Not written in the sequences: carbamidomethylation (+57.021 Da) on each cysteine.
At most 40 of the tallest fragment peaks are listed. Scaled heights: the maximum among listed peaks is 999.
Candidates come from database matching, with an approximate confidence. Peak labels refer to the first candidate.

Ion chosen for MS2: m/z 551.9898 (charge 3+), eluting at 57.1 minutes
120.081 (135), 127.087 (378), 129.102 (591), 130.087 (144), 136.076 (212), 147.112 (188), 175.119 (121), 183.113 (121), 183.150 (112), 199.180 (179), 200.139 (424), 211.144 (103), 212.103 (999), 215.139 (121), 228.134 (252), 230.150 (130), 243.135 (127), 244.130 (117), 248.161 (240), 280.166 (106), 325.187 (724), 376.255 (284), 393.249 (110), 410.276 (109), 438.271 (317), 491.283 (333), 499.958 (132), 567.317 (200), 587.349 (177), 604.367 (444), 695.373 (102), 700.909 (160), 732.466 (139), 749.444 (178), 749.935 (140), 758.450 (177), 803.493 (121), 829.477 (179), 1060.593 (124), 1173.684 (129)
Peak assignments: nothing assigned
Possible identities: none found
Observed mass: 1652.948 Da

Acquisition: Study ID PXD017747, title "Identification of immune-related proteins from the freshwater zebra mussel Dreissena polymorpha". This sample is of Dreissena polymorpha origin. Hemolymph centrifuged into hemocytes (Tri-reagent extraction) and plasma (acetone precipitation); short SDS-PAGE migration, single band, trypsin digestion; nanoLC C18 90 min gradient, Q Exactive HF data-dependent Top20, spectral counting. The protease used was trypsin. The instrument was Q Exactive HF.